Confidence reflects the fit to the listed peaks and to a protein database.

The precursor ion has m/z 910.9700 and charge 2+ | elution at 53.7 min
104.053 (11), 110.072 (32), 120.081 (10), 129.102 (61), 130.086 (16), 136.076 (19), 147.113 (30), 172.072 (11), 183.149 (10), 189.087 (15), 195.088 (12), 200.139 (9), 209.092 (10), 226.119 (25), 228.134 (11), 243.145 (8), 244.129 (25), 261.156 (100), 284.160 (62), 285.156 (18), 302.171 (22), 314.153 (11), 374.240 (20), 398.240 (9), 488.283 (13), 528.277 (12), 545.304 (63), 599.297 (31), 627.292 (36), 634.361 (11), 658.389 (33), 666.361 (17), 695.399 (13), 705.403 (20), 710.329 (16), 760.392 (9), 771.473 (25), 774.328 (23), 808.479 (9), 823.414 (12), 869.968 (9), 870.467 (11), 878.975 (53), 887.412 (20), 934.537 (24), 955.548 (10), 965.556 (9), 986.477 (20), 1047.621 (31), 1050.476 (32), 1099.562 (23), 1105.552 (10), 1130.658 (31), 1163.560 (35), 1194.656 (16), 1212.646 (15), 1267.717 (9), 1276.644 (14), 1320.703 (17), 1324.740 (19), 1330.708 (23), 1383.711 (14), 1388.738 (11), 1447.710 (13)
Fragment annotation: 147.113 = y1 +K | 261.156 = y2 +N | 374.240 = y3 +I | 488.283 = y4 +N | 545.304 = y5 +G | 658.389 = y6 +L | 771.473 = y7 +L | 934.537 = y8 +Y | 1047.621 = y9 +L | 1194.656 = y10 +M[+15.9949] | 666.361 = y11 2+ +H | 1388.738 = y12 +G | 760.392 = y13 2+ +M | 189.087 = b2 +ST | 302.171 = b3 +L | 627.292 = b6 +MGH | 774.328 = b7 +M[+15.9949] | 887.412 = b8 +L | 1050.476 = b9 +Y | 1163.560 = b10 +L | 1276.644 = b11 +L | 1447.710 = b13 +GN | 129.102 = y1-H2O | 130.086 = y1-NH3 | 243.145 = y2-H2O | 244.129 = y2-NH3 | 528.277 = y5-NH3 | 1130.658 = y10-CH4SO | 1267.717 = y11-CH4SO | 634.361 = y11-CH4SO 2+ | 1324.740 = y12-CH4SO | 284.160 = b3-H2O | 710.329 = b7-CH4SO | 823.414 = b8-CH4SO | 986.477 = b9-CH4SO | 1099.562 = b10-CH4SO | 1212.646 = b11-CH4SO | 1383.711 = b13-CH4SO | 599.297 = a6 | 878.975 = precursor-CH4SO 2+ | 172.072 = int(GN) | 195.088 = int(GH) | 200.139 = int(NI-CO) | 228.134 = int(NI) | 285.156 = int(LGN) | 398.240 = int(LLGN) | 104.053 = M immonium | 110.072 = H immonium | 136.076 = Y immonium
Interpretation: STLMGHM[+15.9949]LYLLGNINK - very high, 99%
Mods: oxidation on M7
Formula: C80H133N21O23S2
Calculated monoisotopic mass: 1819.9325 Da
Bonds covered: 14 of 15
Source protein: HBS1-like protein (HBS1L, Q9Y450)
Position in protein: 274-289
Residues the ladder does not order: S1-T2

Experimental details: Taxon: Homo sapiens. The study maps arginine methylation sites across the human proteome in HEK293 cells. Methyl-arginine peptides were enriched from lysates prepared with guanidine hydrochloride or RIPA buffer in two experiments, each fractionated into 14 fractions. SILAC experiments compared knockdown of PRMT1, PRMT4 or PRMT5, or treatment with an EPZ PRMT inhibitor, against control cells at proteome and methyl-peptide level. Recorded for this sample: strain: HEK293; material: cells; method: SILAC labelling; fraction: 14. Proteins were digested with trypsin. How were the ions fragmented? By HCD.